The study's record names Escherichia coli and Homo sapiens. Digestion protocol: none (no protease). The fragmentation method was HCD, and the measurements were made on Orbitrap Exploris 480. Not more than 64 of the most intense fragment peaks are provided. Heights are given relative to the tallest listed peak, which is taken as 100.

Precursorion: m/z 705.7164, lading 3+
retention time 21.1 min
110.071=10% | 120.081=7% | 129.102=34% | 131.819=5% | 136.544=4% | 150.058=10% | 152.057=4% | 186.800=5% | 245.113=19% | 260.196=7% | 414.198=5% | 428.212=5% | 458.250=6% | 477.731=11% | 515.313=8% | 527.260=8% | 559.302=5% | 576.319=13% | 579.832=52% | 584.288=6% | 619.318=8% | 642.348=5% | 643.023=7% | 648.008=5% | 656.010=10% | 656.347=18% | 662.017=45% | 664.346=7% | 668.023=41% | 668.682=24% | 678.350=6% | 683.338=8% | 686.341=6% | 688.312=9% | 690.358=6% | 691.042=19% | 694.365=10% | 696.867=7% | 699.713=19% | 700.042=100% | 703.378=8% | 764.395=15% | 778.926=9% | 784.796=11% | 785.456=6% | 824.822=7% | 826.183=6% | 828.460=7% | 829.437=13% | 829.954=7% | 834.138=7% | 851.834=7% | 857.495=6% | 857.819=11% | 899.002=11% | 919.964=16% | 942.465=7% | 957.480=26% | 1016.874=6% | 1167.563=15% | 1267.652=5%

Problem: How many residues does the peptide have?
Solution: Its length is 17 residues.

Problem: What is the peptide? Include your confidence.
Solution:
  [Acetyl]-MKRTPTAEEREREAKKL (near certain, 99%)

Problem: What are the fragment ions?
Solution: precursor-NH3+++ = 700.042, y9++ = 579.832, b8 = 957.480, precursor-H2O+++ = 699.713, b5 = 656.347, b15-NH3++ = 919.964, b12++ = 764.395, y14++ = 829.437, y15-NH3++ = 899.002, y13++ = 778.926, y8++ = 515.313, y2 = 260.196, b11++ = 686.341, b3 = 458.250, b4 = 559.302

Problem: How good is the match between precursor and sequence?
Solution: By calculation the m/z is 705.7162, which means an error of +0.4 ppm.